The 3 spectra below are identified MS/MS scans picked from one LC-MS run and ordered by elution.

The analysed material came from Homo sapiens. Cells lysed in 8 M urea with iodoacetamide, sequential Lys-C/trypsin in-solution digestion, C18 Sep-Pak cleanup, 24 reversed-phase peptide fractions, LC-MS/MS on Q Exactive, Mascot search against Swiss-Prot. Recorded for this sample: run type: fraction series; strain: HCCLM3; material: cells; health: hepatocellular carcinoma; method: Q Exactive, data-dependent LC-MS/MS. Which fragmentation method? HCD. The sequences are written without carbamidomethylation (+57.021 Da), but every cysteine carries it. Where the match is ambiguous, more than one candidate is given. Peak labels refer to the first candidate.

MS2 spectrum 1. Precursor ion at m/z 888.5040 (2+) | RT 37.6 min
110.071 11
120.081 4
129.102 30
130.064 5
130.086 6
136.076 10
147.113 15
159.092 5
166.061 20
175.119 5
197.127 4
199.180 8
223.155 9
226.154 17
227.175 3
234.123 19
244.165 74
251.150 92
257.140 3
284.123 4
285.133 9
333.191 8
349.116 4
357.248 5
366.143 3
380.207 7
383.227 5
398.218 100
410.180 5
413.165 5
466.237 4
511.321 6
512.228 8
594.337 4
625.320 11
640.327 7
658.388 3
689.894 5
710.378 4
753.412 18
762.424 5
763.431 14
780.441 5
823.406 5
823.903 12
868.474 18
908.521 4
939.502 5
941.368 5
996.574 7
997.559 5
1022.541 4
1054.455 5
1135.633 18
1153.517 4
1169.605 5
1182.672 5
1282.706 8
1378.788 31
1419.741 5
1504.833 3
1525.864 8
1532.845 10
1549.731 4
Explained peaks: {"110.071": "imm. H", "120.081": "imm. F", "129.102": "y1-18", "130.086": "y1-17", "147.113": "y1", "197.127": "internal PV", "223.155": "a2", "226.154": "y2-18", "244.165": "y2", "251.150": "b2", "257.140": "internal HF-28", "284.123": "internal PGE", "285.133": "internal HF", "357.248": "y3", "380.207": "b3-18", "383.227": "internal PVSV", "398.218": "b3", "413.165": "internal PGEE", "511.321": "internal PVSVK", "594.337": "b5", "625.320": "internal PGEEVI", "689.894": "y13(2+)", "710.378": "b13(2+)", "753.412": "y7-18", "762.424": "b7-18", "763.431": "y14(2+)", "780.441": "b7", "868.474": "y8", "908.521": "b8", "996.574": "y9", "1182.672": "y11", "1378.788": "y13", "1419.741": "b13", "1525.864": "y14", "1532.845": "b14"}
Sequences that fit:
  IHFPVSVKPGEEVIPK, 99%
Formula: C84H134N20O22 | Calculated monoisotopic mass: 1774.9982 Da | Precursor mass error: -2.6 ppm | Residues whose order the peaks leave open: I1-H2, P4-V5, S6-V7, P9-V13

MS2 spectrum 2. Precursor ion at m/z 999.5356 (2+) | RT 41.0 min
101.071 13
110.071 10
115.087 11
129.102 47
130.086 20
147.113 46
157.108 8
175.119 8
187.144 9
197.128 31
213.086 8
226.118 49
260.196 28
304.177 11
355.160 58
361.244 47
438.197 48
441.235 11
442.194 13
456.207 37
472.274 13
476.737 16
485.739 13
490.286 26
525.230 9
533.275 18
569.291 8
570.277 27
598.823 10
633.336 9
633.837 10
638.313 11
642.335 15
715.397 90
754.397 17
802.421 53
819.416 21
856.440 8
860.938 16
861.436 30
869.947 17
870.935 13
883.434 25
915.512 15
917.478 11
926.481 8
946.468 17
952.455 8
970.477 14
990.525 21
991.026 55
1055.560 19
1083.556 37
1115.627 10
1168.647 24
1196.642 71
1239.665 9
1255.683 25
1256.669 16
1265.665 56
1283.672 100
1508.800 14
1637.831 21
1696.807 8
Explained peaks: {"101.071": "imm. Q", "110.071": "imm. H", "129.102": "y1-18", "130.086": "y1-17", "147.113": "y1", "226.118": "internal PQ", "260.196": "y2", "304.177": "b2", "355.160": "internal PQE", "361.244": "y3", "441.235": "b3", "442.194": "internal SPQE", "456.207": "internal PQET", "472.274": "y4-18", "476.737": "b8-18(2+)", "485.739": "b8(2+)", "490.286": "y4", "533.275": "b9-18(2+)", "569.291": "internal PQETL", "570.277": "b4", "598.823": "b10(2+)", "633.336": "b11-18(2+)", "633.837": "b11-18(2+) iso1", "642.335": "b11(2+)", "715.397": "y6", "754.397": "b6", "802.421": "y7", "819.416": "b14(2+)", "860.938": "b15-18(2+)", "861.436": "b15-18(2+) iso1", "869.947": "b15(2+)", "883.434": "b7", "915.512": "y8", "917.478": "b16-18(2+)", "926.481": "b16(2+)", "952.455": "b8-18", "970.477": "b8", "990.525": "precursor-18(2+)", "991.026": "precursor-17(2+)", "1055.560": "a9", "1083.556": "b9", "1115.627": "y10", "1168.647": "a10", "1196.642": "b10", "1255.683": "a11", "1265.665": "b11-18", "1283.672": "b11", "1637.831": "b14"}
Sequences that fit:
  RFHEALESILSPQETLK, 99%
Formula: C89H144N24O28 | Calculated monoisotopic mass: 1997.0582 Da | Precursor mass error: -0.8 ppm | Protein: Mitochondrial genome maintenance exonuclease 1 (MGME1, Q9BQP7) | Protein's organism: Homo sapiens | Residues whose order the peaks leave open: R1-F2, A5-L6, P12-Q13

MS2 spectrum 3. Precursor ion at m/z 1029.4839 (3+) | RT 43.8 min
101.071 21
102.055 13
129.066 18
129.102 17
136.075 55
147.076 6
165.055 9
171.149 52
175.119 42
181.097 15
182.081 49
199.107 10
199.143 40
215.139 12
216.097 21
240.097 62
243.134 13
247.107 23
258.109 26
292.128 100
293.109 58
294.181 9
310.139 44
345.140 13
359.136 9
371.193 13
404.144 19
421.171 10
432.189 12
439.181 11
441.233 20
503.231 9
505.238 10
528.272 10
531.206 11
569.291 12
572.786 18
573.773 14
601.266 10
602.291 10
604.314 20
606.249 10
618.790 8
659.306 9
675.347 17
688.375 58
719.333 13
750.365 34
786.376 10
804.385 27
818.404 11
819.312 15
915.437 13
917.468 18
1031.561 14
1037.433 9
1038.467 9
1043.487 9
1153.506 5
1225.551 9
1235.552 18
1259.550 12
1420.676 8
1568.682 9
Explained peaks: {"101.071": "imm. Q", "102.055": "imm. E", "136.075": "imm. Y", "171.149": "a2", "182.081": "y1", "199.143": "b2", "292.128": "y2-18", "293.109": "y2-17", "310.139": "y2", "345.140": "internal SQE", "359.136": "internal CPT", "371.193": "internal LEQ", "421.171": "y3-18", "432.189": "internal ISCA", "439.181": "y3", "441.233": "internal PTLE", "569.291": "internal PTLEQ", "675.347": "b8", "750.365": "y6", "786.376": "b9-18", "804.385": "b9", "917.468": "b10", "1153.506": "y9", "1568.682": "y13"}
Sequences that fit:
  VVYGGGAAEISCALAVSQEADKCPTLEQY, 90%
Formula: C132H208N34O47S2 | Calculated monoisotopic mass: 3085.4373 Da | Precursor mass error: -2.4 ppm | Protein: T-complex protein 1 subunit epsilon (CCT5, P48643) | Protein's organism: Homo sapiens | Residues whose order the peaks leave open: Y3-A8, S11-V16, S17-A20, D21-C23, P24-L26